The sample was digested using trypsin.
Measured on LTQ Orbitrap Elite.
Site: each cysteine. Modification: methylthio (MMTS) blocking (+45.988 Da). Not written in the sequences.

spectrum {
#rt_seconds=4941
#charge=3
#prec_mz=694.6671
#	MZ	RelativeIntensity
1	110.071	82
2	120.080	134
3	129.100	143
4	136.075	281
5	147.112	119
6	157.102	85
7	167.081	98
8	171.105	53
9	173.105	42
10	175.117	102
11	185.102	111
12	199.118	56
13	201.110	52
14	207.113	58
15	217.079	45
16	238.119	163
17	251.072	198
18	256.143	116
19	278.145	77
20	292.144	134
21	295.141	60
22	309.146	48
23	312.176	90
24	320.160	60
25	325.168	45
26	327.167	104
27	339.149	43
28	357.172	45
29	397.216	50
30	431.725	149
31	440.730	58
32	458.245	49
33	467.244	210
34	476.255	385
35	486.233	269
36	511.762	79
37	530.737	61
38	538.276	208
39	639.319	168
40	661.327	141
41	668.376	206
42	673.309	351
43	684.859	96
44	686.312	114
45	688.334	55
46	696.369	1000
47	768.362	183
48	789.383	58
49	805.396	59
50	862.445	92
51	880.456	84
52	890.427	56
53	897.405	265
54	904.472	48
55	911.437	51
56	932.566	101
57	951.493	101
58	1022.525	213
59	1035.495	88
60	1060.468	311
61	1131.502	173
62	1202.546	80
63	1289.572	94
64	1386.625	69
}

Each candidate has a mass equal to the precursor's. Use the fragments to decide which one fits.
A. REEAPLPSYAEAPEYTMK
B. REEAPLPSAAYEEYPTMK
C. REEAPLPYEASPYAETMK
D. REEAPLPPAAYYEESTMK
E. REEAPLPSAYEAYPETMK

(B)

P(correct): 99%
Fragment matches: 147.112: y_1 | 476.255: y_4 | 639.319: y_5 | 320.160: y_5++ | 768.362: y_6 | 897.405: y_7 | 1060.468: y_8 | 530.737: y_8++ | 1131.502: y_9 | 1202.546: y_10 | 1289.572: y_11 | 1386.625: y_12 | 486.233: b_4 | 292.144: b_5++ | 696.369: b_6 | 397.216: b_7++ | 880.456: b_8 | 440.730: b_8++ | 951.493: b_9 | 1022.525: b_10 | 511.762: b_10++ | 458.245: y_4-H2O | 862.445: b_8-H2O | 431.725: b_8-H2O++ | 467.244: b_9-H2O++ | 668.376: a_6 | 327.167: int PSAA | 136.075: imm(Y)